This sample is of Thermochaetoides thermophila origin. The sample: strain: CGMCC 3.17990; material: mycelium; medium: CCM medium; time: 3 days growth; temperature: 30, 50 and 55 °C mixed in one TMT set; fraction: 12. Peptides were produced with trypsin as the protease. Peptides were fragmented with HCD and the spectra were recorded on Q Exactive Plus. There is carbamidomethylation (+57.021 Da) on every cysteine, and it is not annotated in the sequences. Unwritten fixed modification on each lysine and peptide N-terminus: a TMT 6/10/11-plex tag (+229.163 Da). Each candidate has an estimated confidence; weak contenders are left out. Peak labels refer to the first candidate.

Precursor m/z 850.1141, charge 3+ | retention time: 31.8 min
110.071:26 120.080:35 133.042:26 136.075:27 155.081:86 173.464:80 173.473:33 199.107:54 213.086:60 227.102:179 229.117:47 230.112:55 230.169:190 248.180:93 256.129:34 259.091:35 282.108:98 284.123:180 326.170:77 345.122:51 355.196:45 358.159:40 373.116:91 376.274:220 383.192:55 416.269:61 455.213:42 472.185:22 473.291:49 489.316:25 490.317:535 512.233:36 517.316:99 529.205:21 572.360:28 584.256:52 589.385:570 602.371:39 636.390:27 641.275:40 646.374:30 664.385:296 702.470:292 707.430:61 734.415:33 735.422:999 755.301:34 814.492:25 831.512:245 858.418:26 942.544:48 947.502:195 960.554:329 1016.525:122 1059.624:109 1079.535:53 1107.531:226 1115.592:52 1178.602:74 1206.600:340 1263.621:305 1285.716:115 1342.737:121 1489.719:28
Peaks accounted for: 376.274 y1 +K, 490.317 y2 +N, 589.385 y3 +V, 702.470 y4 +I, 831.512 y5 +E, 960.554 y6 +E, 1059.624 y7 +V, 1285.716 y9 +PE, 1342.737 y10 +G, 416.269 b2 +SV, 517.316 b3 +T, 664.385 b4 +F, 735.422 b5 +A, 947.502 b7 +PD, 1107.531 b8 +C, 1206.600 b9 +V, 1263.621 b10 +G, 1489.719 b12 +PE, 473.291 y2-NH3, 572.360 y3-NH3, 814.492 y5-NH3, 942.544 y6-H2O, 646.374 b4-H2O, 636.390 a4, 707.430 a5, 1079.535 a8, 1178.602 a9, 155.081 internal GP, 199.107 internal PE-CO, 213.086 internal PD, 227.102 internal PE, 229.117 internal EV, 259.091 internal EE, 284.123 internal APD, 326.170 internal PEV, 358.159 internal EVE, 373.116 internal PDC, 383.192 internal VGPE, 455.213 internal PEVE, 472.185 internal PDCV, 529.205 internal PDCVG, 584.256 internal PEVEE, 120.080 F immonium, 133.042 C(cam) immonium, 230.169 intact tag
Call: SVTFAPDCVGPEVEEIVNK
How sure: 0.99
Competing matches: none in contention
Modifications: only the fixed ones
Theoretical neutral mass: 2547.3296 Da
Matched intensity: 88%
Backbone bonds with an ion: 15 of 18
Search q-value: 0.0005
Source protein: Phosphoglycerate kinase (CTHT_0037370, G0S7X8)
Position in protein: 92-110
Protein's organism: Chaetomium thermophilum
Residues whose order the peaks leave open: S1-V2, P6-D7, P11-E12